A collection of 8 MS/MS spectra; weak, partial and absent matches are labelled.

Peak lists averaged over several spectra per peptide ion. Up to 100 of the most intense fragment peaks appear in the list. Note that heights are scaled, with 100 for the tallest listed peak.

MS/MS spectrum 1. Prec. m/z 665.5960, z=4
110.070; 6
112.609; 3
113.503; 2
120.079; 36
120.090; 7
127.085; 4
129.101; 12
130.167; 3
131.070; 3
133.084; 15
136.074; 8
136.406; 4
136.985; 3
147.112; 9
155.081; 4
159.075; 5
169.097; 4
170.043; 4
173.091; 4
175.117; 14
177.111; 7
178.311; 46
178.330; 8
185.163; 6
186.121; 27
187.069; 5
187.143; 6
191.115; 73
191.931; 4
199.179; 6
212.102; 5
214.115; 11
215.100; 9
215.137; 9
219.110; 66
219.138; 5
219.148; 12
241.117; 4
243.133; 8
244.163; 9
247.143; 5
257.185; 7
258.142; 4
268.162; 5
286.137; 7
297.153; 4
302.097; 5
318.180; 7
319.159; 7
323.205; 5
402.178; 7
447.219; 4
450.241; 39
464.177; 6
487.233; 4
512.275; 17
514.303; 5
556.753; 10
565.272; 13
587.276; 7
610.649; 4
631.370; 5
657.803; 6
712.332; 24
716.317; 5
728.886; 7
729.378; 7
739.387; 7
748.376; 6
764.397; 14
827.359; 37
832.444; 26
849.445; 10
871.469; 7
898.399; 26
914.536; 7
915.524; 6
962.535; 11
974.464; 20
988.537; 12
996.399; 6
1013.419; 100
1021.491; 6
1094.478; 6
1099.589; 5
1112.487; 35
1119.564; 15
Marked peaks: 512.275 [y5], 764.397 [y15++], 129.101 [y1-H2O], 962.535 [y9], 849.445 [y8], 244.163 [y2], 147.112 [y1], 729.378 [y14++ isotope], 587.276 [b6], 871.469 [y17++], 728.886 [y14++], 110.070 [H immonium], 1099.589 [y10], 155.081 [b2-H2O], 173.091 [b2]
Possible peptides:
1. ATNTQAM(+15.99)IATIASGNVHIISHPGNPK	0.90
PTMs: oxidation on M7

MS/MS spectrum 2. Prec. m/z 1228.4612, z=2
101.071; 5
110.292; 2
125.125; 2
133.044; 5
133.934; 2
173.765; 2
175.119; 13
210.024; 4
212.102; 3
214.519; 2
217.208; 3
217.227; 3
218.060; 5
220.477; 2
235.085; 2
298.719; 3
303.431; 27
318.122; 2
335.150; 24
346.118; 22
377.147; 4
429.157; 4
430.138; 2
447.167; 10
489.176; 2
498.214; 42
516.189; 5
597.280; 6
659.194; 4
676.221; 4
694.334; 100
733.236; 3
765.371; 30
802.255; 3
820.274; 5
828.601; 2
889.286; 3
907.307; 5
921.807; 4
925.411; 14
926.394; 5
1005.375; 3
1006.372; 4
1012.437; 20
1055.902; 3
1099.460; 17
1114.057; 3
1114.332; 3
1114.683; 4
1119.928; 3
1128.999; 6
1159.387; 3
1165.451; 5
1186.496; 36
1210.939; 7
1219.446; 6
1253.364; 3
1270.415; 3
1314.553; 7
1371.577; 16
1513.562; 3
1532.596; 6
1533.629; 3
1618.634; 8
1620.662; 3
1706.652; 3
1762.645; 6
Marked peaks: 694.334 [y5], 498.214 [y3], 1186.496 [y10], 765.371 [y6], 335.150 [y2], 346.118 [b3], 1012.437 [y8], 1099.460 [y9], 1371.577 [y12], 925.411 [y7], 175.119 [y1], 447.167 [b4], 1618.634 [y14], 1314.553 [y11], 1219.446 [precursor-H2O++], 597.280 [y4], 133.044 [a1], 218.060 [b2], 101.071 [Q immonium], 820.274 [b8-H2O], 907.307 [b9-H2O], 516.189 [b5-H2O], 429.157 [b4-H2O], 676.221 [b6-H2O], 1270.415 [b12], 733.236 [b7-H2O], 1055.902 [y19++], 1119.928 [y20++], 1005.375 [y18++], 430.138 [b4-NH3], 318.122 [a3]
Possible peptides:
1. C(+57.02)GQTSC(+57.02)GSSC(+57.02)GQSSSC(+57.02)APVYC(+57.02)R	0.99
PTMs: carbamidomethylation on C1, carbamidomethylation on C6, carbamidomethylation on C10, carbamidomethylation on C16 and carbamidomethylation on C21

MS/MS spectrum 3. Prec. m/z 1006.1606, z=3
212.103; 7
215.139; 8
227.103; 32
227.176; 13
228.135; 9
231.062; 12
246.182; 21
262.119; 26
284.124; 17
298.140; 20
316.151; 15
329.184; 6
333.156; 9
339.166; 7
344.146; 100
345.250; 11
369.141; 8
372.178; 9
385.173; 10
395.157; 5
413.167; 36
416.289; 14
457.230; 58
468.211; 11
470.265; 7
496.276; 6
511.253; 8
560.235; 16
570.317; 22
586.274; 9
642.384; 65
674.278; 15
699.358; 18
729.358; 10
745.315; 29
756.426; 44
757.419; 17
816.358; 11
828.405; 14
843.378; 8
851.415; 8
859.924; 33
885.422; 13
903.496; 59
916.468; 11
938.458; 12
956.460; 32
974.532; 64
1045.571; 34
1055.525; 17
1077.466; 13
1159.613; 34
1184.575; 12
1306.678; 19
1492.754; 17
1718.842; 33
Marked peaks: 344.146 [b3], 642.384 [y6], 974.532 [y9], 903.496 [y8], 457.230 [b4], 756.426 [y7], 413.167 [internal-PEGE], 1045.571 [y10], 956.460 [b9], 227.103 [internal-PE], 262.119 [internal-FN], 570.317 [b5], 246.182 [y2], 298.140 [internal-PEA], 699.358 [b6], 284.124 [internal-PEG], 757.419 [y7 isotope], 1055.525 [b10], 560.235 [internal-PEGEF], 316.151 [a3], 416.289 [y4], 828.405 [b7], 885.422 [b8], 227.176 [internal-LL], 938.458 [b9-H2O], 1184.575 [b11], 231.062 [b2], 345.250 [y3], 333.156 [internal-AFN], 228.135 [internal-GAV], 372.178 [internal-LEE], 851.415 [y16-H2O++], 212.103 [internal-NP], 496.276 [internal-PEAVV]
Possible peptides:
1. DDLLLEEGAVELPEGEFN(+0.98)AAFNPEAVVK	0.99
PTMs: deamidation on N18

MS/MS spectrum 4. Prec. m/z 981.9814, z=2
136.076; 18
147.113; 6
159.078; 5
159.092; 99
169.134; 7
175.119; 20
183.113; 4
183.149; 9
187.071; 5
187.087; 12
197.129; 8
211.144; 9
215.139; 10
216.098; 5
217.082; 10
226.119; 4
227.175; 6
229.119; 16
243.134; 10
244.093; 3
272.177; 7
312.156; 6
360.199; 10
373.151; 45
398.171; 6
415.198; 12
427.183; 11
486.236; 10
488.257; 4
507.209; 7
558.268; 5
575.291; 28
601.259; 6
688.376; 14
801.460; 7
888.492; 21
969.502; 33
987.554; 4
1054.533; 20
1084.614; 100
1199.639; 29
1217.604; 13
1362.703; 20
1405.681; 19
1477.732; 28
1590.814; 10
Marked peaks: 1084.614 [y10], 159.092 [W immonium], 373.151 [b3], 1199.639 [y11], 1477.732 [y13], 575.291 [y5], 888.492 [y8], 1362.703 [y12], 175.119 [y1], 136.076 [Y immonium], 229.119 [internal-LD], 688.376 [y6], 415.198 [internal-WLD], 1590.814 [y14], 486.236 [b4], 360.199 [y3], 197.129 [internal-PV], 801.460 [y7], 507.209 [internal-LDYD], 169.134 [internal-PV-CO], 601.259 [b5], 312.156 [internal-DPV], 227.175 [internal-LI], 216.098 [internal-SQ], 159.078 [a2], 187.071 [b2], 558.268 [y5-NH3], 987.554 [y9], 488.257 [y4]
Possible peptides:
1. DAWLDYDPVSLISQGQR	0.99
PTMs: none

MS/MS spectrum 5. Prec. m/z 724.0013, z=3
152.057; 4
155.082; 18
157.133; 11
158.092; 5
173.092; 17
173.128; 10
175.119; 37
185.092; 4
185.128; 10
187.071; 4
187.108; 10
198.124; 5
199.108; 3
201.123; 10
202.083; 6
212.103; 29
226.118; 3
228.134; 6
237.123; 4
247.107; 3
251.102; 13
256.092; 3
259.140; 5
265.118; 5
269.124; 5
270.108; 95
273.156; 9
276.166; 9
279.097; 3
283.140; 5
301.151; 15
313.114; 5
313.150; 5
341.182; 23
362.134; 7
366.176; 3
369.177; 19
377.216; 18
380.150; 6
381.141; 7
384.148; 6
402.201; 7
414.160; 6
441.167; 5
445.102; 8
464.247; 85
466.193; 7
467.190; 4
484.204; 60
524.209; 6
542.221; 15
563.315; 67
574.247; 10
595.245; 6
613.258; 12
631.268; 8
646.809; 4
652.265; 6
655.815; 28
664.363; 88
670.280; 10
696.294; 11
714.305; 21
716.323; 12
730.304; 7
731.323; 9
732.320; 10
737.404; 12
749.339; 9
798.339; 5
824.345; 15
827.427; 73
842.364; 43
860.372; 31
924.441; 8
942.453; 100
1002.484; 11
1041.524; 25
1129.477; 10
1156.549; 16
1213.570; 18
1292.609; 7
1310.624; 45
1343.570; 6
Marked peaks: 942.453 [y8], 270.108 [internal-PGD], 664.363 [y6], 464.247 [y4], 827.427 [y7], 563.315 [y5], 484.204 [internal-PGDVD], 1310.624 [y12], 842.364 [b10-H2O], 175.119 [y1], 860.372 [b10], 212.103 [b3-H2O], 655.815 [y12++], 1041.524 [y9], 714.305 [b9-H2O], 369.177 [internal-PGDV], 155.082 [b2-H2O], 377.216 [y3], 1213.570 [y11], 173.092 [b2], 1156.549 [y10], 301.151 [b4], 251.102 [internal-DY-CO], 613.258 [b8-H2O], 201.123 [internal-TV], 187.108 [internal-VS], 574.247 [b7], 732.320 [b9], 1129.477 [b13], 173.128 [internal-TV-CO], 273.156 [y5-H2O++], 276.166 [y2], 631.268 [b8], 924.441 [y8-H2O], 1292.609 [y12-H2O], 402.201 [b5], 362.134 [internal-DYT-H2O], 1343.570 [b15], 380.150 [internal-DYT], 265.118 [internal-YT], 198.124 [internal-QP-CO], 259.140 [y2-NH3], 158.092 [y1-NH3], 283.140 [b4-H2O], 646.809 [y12-H2O++], 237.123 [internal-YT-CO], 226.118 [internal-QP], 279.097 [internal-DY], 247.107 [internal-YT-H2O]
Possible peptides:
1. ATGATGDGTQPGDVDYTVSTTR	0.99
PTMs: none

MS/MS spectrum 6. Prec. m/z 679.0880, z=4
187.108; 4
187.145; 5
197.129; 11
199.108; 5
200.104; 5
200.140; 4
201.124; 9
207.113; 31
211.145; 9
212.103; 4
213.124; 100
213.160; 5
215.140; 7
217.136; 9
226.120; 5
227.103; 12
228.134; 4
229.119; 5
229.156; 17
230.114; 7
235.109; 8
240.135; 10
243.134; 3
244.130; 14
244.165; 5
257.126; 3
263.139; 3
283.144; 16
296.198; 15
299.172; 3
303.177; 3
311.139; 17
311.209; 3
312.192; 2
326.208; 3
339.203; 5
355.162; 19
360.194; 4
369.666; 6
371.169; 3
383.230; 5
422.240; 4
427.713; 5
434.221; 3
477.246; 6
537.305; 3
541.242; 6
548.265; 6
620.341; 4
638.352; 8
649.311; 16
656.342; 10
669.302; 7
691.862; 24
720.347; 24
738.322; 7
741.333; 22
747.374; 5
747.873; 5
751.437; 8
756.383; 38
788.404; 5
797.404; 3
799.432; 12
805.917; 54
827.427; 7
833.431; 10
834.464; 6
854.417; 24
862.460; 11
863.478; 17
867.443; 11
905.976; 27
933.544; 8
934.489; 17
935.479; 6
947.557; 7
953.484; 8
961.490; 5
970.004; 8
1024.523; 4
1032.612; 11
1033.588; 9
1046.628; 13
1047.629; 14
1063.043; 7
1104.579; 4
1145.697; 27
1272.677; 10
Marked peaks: 805.917 [y13++], 756.383 [y12++], 207.113 [a2], 905.976 [y15++], 691.862 [y11++], 355.162 [internal-PEQ], 799.432 [y6], 862.460 [y14++], 656.342 [y10++], 970.004 [y16++], 235.109 [b2], 669.302 [internal-PEQWQ], 1063.043 [y17++], 541.242 [internal-PEQW], 747.873 [y12-NH3++], 961.490 [y16-NH3++], 747.374 [y12-H2O++], 797.404 [y13-NH3++]
Possible peptides:
1. AYPEQWQSIVEANNQRPPMWLR	0.90
PTMs: none

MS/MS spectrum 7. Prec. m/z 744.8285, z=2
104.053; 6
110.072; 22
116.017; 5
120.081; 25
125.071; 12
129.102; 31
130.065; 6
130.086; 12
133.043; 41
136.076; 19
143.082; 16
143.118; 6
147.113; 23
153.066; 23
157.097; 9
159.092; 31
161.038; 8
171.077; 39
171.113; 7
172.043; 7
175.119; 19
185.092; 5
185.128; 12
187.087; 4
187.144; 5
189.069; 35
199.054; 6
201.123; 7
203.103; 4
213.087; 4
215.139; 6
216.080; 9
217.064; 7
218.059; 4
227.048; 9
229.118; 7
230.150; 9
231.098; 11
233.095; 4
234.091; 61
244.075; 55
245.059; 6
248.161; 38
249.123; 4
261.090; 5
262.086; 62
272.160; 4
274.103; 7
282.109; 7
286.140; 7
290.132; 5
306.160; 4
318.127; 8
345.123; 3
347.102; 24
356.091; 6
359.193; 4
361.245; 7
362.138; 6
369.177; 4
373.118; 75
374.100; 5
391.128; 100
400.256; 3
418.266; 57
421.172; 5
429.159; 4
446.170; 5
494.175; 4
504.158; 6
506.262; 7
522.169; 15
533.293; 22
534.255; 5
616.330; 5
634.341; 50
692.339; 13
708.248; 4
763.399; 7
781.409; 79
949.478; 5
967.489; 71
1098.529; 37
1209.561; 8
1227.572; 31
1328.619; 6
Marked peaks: 391.128 [b3], 781.409 [y7], 373.118 [b3-H2O], 967.489 [y8], 262.086 [b2], 234.091 [a2], 418.266 [y4], 244.075 [b2-H2O], 634.341 [y6], 133.043 [a1], 248.161 [y2], 1098.529 [y9], 159.092 [W immonium], 1227.572 [y10], 129.102 [y1-H2O], 120.081 [F immonium], 147.113 [y1], 533.293 [y5], 522.169 [b4], 130.086 [y1-NH3], 231.098 [internal-TE], 230.150 [y2-H2O], 1209.561 [y10-H2O], 318.127 [internal-MW], 171.113 [internal-GL], 286.140 [internal-DGL], 361.245 [y3], 763.399 [y7-H2O], 274.103 [internal-TDG], 504.158 [b4-H2O], 1328.619 [y11], 143.118 [internal-GL-CO], 215.139 [internal-LT], 104.053 [M immonium], 362.138 [internal-TEM], 949.478 [y8-H2O], 290.132 [internal-MW-CO], 421.172 [internal-FTDG], 187.144 [internal-LT-CO], 261.090 [internal-EM], 616.330 [y6-H2O], 213.087 [internal-TE-H2O], 249.123 [internal-FT], 494.175 [a4], 233.095 [internal-EM-CO], 708.248 [b5], 203.103 [internal-TE-CO], 272.160 [internal-GLT], 400.256 [y4-H2O]
Possible peptides:
1. C(+57.02)TEMWFTDGLTK	0.99
PTMs: carbamidomethylation on C1

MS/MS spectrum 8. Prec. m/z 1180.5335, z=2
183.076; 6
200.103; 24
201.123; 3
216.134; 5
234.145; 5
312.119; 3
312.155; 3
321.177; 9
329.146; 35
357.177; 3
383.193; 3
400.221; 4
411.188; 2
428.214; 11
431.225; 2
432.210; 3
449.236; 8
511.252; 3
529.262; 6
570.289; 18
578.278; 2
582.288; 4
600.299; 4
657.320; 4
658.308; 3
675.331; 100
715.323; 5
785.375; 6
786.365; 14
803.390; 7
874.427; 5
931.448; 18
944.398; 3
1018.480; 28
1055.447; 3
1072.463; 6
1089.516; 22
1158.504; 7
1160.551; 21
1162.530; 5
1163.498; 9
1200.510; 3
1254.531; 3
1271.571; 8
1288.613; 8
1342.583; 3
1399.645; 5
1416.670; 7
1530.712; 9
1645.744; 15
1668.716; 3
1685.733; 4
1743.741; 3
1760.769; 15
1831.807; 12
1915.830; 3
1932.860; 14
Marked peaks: 675.331 [y6], 329.146 [b3], 1018.480 [y10], 200.103 [b2], 1089.516 [y11], 1160.551 [y12], 570.289 [internal-PEQSK], 931.448 [y9], 1645.744 [y16], 1760.769 [y17], 786.365 [y7-NH3], 1932.860 [y19], 1831.807 [y18], 428.214 [b4], 1530.712 [y15], 321.177 [y3], 449.236 [y4], 1288.613 [y13], 803.390 [y7], 1416.670 [y14], 183.076 [b2-NH3], 529.262 [b5], 1072.463 [b10], 785.375 [y7-H2O], 234.145 [y2], 874.427 [y8], 715.323 [b7], 1399.645 [y14-NH3], 216.134 [y2-H2O], 400.221 [a4], 1685.733 [b17], 582.288 [b6-H2O], 600.299 [b6], 657.320 [y6-H2O], 511.252 [b5-H2O], 357.177 [internal-QEV], 1915.830 [y19-NH3], 1254.531 [b12-NH3], 1200.510 [b11], 432.210 [y4-NH3], 1743.741 [y17-NH3], 1668.716 [b17-NH3], 944.398 [b9], 1342.583 [b13], 658.308 [y6-NH3], 312.119 [b3-NH3], 201.123 [internal-VT], 431.225 [y4-H2O], 578.278 [y5], 411.188 [b4-NH3]
Possible peptides:
1. AQEVTADN(+0.98)NQQAASGAQPEQSKS	0.80
2. AQEVTADNN(+0.98)QQAASGAQPEQSKS	0.15

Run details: The material is from Escherichia coli. The data were collected using HCD fragmentation.